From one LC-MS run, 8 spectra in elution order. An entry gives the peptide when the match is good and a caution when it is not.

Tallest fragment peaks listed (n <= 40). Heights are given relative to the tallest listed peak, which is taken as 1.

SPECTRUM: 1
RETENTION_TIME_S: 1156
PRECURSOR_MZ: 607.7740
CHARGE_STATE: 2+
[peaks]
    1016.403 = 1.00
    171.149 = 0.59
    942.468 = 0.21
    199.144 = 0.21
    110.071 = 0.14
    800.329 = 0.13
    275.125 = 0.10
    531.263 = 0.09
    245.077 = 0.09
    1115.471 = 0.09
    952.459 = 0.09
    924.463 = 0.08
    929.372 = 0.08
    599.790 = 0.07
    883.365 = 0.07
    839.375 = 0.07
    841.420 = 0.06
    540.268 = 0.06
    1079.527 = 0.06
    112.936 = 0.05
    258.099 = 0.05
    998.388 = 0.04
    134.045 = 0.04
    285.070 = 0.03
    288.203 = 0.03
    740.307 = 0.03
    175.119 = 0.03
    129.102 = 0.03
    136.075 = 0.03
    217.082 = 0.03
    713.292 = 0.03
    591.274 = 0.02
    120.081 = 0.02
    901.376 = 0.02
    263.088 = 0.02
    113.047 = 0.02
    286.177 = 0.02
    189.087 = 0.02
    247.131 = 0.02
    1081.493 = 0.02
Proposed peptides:
* VVSESSEVIED + a sodium ion in place of a proton (+21.982 Da) (site open) | probable
Interpreted peaks:
mz,ion
134.045,y1
263.088,y2
713.292,y6
800.329,y7
929.372,y8
1016.403,y9
1115.471,y10
199.144,b2
286.177,b3
740.307,b7
839.375,b8
952.459,b9
1081.493,b10
245.077,y2-H2O
998.388,y9-H2O
171.149,a2
924.463,a9
189.087,internal-SE-CO
217.082,internal-SE

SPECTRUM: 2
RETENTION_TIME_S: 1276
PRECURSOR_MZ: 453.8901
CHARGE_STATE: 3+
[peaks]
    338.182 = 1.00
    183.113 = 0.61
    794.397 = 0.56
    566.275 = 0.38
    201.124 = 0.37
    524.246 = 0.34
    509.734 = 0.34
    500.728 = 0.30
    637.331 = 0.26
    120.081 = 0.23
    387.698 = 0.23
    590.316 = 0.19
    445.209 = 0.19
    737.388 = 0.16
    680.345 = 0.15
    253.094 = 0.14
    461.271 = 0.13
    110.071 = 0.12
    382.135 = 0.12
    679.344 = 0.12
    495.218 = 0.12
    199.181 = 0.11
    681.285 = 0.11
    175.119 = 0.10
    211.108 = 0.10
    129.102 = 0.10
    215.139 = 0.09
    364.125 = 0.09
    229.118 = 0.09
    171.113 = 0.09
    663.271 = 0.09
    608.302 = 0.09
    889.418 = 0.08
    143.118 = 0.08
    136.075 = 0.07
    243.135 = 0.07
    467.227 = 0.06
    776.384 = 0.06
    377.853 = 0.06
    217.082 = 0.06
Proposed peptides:
* EVLEN(+0.98)HIADYR | confident
Interpreted peaks:
mz,ion
175.119,y1
338.182,y2
524.246,y4
637.331,y5
387.698,y6 2+
889.418,y7
445.209,y7 2+
509.734,y8 2+
566.275,y9 2+
377.853,y9 3+
229.118,b2
500.728,y8-H2O 2+
211.108,b2-H2O
201.124,a2
215.139,internal-LE-CO
243.135,internal-LE
253.094,internal-N(+0.98)H
364.125,internal-EN(+0.98)H-H2O
382.135,internal-EN(+0.98)H
495.218,internal-LEN(+0.98)H
110.071,Imm-H
136.075,Imm-Y

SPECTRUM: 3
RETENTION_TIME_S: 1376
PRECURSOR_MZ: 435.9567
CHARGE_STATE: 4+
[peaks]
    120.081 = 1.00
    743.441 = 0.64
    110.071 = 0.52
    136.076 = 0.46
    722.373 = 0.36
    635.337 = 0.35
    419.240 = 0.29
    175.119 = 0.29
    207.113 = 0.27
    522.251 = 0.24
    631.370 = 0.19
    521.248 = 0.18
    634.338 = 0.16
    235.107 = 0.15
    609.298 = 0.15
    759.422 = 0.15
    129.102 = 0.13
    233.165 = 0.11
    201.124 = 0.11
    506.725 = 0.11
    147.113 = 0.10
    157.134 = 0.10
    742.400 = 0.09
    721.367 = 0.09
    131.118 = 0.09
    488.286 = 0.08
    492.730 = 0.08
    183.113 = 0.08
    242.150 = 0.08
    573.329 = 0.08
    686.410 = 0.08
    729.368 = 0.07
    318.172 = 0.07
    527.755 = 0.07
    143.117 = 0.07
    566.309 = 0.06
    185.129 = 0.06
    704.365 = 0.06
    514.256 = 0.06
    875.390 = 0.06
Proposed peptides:
* HPM(+15.99)HQDLHYFPFR | likely
Interpreted peaks:
mz,ion
175.119,y1
419.240,y3
566.309,y4
729.368,y5
875.390,b7
506.725,b8 2+
110.071,Imm-H
120.081,Imm-F
136.076,Imm-Y

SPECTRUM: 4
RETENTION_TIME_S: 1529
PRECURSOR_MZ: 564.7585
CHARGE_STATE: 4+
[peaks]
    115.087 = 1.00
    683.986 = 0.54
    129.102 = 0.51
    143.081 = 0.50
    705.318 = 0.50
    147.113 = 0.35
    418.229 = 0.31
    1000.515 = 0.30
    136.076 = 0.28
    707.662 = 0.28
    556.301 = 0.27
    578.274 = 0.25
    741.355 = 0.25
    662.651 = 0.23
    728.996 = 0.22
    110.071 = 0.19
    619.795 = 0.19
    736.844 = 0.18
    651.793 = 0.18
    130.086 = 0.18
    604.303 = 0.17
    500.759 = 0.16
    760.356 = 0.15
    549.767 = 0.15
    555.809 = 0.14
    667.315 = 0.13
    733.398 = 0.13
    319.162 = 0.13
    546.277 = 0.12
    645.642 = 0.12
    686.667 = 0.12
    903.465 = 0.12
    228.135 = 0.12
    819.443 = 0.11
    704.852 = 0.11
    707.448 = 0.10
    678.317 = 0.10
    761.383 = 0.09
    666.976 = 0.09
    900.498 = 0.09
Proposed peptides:
* AADMEHLGIM(+31.99)GPM(+15.99)IHADVGDK | possible
* AADM(+15.99)EHLGIMGPM(+31.99)IHADVGDK | unlikely
* AADM(+15.99)EHLGIM(+31.99)GPMIHADVGDK | unlikely
The fragments leave the site open.
Interpreted peaks under the best match:
mz,ion
147.113,y1
319.162,y3
418.229,y4
741.355,y7
549.767,y10 2+
578.274,y11 2+
666.976,y18 3+
705.318,y19 3+
728.996,y20 3+
143.081,b2
129.102,y1-H2O
130.086,y1-NH3
546.277,y11-CH4SO 2+
115.087,a2
110.071,Imm-H
667.315,y18 3+ iso1

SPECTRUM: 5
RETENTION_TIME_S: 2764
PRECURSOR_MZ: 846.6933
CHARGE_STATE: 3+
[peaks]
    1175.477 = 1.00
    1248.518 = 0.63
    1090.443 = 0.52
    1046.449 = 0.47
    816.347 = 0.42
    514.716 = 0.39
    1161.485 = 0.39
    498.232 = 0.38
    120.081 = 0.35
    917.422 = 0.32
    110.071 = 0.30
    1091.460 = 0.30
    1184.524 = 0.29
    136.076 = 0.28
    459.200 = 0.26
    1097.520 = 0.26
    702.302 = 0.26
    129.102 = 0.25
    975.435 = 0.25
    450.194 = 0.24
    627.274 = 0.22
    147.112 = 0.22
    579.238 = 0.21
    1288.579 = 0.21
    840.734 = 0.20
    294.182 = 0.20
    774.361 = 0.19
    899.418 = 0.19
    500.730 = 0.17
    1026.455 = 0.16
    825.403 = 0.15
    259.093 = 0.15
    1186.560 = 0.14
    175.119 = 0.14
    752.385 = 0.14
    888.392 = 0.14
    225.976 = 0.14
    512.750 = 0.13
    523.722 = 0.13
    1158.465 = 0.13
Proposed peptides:
* HTGMAGFNTEEISADSNFEGM(+15.99)FK at M+2 | probable
Interpreted peaks:
mz,ion
147.112,y1
294.182,y2
498.232,y4
627.274,y5
774.361,y6
888.392,y7
975.435,y8
1090.443,y9
1161.485,y10
1248.518,y11
702.302,b7
816.347,b8
459.200,b9 2+
1046.449,b10
523.722,b10 2+
1175.477,b11
1288.579,b12
129.102,y1-H2O
1026.455,y9-CH4SO
1184.524,y11-CH4SO
450.194,b9-H2O 2+
514.716,b10-H2O 2+
1158.465,b11-NH3
579.238,b11-H2O 2+
259.093,internal-EE
110.071,Imm-H
120.081,Imm-F

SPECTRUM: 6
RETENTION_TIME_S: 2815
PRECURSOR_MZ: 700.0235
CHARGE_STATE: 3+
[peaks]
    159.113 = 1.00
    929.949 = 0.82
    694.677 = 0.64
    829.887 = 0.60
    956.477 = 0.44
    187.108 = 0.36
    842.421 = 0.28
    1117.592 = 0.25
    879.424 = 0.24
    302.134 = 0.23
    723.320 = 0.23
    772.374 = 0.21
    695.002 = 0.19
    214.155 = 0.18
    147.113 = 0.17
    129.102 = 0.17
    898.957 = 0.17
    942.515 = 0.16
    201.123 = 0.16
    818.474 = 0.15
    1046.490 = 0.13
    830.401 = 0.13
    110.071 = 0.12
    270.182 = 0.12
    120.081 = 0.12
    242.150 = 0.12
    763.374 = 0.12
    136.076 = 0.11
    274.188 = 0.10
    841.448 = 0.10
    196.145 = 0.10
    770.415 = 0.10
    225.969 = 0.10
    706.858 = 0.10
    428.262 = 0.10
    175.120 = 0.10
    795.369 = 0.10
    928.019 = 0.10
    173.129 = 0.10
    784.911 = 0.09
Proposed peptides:
* SVDIDSINHPSDPFVTNIK | probable
Cleavage: one end was not made by the enzyme
Interpreted peaks:
mz,ion
147.113,y1
818.474,y7
1117.592,y10
784.911,y14 2+
842.421,y15 2+
898.957,y16 2+
956.477,y17 2+
187.108,b2
302.134,b3
129.102,y1-H2O
159.113,a2
110.071,Imm-H
120.081,Imm-F

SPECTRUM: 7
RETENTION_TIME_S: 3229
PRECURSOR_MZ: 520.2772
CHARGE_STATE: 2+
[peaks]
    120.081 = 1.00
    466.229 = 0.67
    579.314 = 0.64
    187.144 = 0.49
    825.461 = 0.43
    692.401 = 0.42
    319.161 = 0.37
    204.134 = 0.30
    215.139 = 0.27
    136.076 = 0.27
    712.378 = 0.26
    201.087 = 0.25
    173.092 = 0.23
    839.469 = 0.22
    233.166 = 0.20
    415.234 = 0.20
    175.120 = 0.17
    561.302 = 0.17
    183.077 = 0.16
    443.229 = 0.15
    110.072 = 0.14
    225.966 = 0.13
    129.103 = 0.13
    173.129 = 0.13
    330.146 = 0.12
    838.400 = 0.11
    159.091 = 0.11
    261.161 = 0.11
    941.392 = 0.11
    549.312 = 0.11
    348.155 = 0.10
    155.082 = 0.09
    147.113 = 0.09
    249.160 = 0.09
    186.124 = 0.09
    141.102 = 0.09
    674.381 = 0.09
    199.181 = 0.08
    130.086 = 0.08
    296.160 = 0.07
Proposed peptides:
* EAFLLFD(+57.02)K | likely
Interpreted peaks:
mz,ion
147.113,y1
319.161,y2
466.229,y3
579.314,y4
692.401,y5
839.469,y6
201.087,b2
348.155,b3
129.103,y1-H2O
130.086,y1-NH3
561.302,y4-H2O
674.381,y5-H2O
183.077,b2-H2O
330.146,b3-H2O
443.229,b4-H2O
173.092,a2
233.166,internal-FL-CO
261.161,internal-FL
120.081,Imm-F

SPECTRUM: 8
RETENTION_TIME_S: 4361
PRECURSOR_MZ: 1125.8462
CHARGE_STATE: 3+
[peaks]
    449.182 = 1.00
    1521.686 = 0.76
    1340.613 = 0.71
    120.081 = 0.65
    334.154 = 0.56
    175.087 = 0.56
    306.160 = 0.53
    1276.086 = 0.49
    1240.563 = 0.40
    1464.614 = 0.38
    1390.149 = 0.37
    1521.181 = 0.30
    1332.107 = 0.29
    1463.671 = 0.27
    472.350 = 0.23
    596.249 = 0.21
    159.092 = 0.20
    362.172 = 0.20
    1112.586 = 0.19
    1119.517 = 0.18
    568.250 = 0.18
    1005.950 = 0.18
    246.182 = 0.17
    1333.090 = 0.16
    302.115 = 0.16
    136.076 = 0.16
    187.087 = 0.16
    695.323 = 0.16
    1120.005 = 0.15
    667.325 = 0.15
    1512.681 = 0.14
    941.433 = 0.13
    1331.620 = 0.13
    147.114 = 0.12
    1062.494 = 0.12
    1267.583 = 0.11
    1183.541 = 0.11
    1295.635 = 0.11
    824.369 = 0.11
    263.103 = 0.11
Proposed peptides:
* FWDFVEANQNIEGEHDDTDQAYYDLIVK at M+1 | confident
Organism: Scophthalmus maximus
Interpreted peaks:
mz,ion
147.114,y1
246.182,y2
472.350,y4
1112.586,y9
941.433,y16 2+
1005.950,y17 2+
1062.494,y18 2+
1119.517,y19 2+
1183.541,y20 2+
1240.563,y21 2+
1276.086,y22 2+
1340.613,y23 2+
1390.149,y24 2+
1463.671,y25 2+
1521.181,y26 2+
334.154,b2
449.182,b3
596.249,b4
695.323,b5
824.369,b6
1267.583,y22-NH3 2+
1331.620,y23-H2O 2+
1332.107,y23-NH3 2+
1512.681,y26-NH3 2+
306.160,a2
667.325,a5
263.103,internal-DF
302.115,internal-WD
362.172,internal-DFV
120.081,Imm-F
136.076,Imm-Y
159.092,Imm-W
1521.686,y26 2+ iso1

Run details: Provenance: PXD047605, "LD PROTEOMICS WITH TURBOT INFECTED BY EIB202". Species: Scophthalmus maximus. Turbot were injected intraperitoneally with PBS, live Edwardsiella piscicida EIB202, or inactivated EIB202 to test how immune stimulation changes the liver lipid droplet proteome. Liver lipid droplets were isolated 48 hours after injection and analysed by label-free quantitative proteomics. Recorded for this sample: material: liver lipid droplets; time: 48 hours post-injection; treatment: PBS injection (control). Digestion was done with trypsin. Mass spectrometer: Q Exactive HF. Fragmentation method: HCD.